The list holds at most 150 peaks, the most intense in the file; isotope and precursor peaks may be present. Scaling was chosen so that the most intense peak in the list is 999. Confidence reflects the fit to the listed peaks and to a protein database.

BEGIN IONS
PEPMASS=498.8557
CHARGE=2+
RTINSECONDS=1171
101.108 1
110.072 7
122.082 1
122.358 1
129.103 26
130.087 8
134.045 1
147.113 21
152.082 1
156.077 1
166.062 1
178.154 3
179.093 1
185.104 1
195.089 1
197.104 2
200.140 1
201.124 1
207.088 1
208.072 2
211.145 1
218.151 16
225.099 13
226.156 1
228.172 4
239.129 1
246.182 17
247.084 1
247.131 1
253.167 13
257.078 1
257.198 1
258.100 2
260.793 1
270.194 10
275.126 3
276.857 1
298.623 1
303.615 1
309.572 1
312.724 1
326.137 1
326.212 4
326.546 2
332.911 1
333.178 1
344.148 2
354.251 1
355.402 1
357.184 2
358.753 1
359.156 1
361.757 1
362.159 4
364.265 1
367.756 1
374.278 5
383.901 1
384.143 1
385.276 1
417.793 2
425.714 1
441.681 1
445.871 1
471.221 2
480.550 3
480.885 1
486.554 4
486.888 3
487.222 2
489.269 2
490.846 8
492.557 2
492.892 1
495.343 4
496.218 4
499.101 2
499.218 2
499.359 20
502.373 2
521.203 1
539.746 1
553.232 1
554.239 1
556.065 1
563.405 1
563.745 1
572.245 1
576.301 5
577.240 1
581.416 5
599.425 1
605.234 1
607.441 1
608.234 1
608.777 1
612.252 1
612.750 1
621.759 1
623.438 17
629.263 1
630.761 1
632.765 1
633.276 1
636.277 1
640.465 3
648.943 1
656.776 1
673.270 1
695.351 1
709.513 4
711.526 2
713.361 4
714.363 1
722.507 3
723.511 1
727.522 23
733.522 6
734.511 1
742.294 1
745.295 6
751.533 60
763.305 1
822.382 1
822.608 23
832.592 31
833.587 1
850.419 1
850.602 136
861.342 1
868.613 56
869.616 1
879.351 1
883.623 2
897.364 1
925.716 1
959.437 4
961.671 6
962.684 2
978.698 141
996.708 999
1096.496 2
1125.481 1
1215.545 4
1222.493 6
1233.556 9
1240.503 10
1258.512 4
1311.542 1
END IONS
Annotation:
101.108	immonium K
129.103	y1-H2O
130.087	y1-NH3
147.113	y1
228.172	y2-H2O
246.182	y2
253.167	b2-NH3
270.194	b2
354.251	PKK internal
364.265	y6^2
367.756	b6-NH3^2
374.278	y3
495.343	b4
502.373	y4
581.416	PKKKV internal
623.438	b5
727.522	y6
733.522	b6-H2O
734.511	b6-NH3
751.533	b6
822.608	a7
832.592	b7-H2O
850.602	b7
883.623	y7
996.708	parent
Top hit: LRPKKKVK
Certainty: 0.99
Theoretical neutral mass: 995.6968 Da; Error: +0.1 ppm; Matched intensity: 76%; Backbone bonds with an ion: 6 of 7; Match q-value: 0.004; Source protein: Ubiquitin-ribosomal protein eL40 fusion protein (UBA52, P62987)

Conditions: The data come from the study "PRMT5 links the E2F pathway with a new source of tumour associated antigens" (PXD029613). The sample originates from Homo sapiens. The sample: strain: HCT116; material: colon cancer cells. The peptides were analyzed without enzymatic digestion. The mass spectrometer was Orbitrap Fusion Lumos.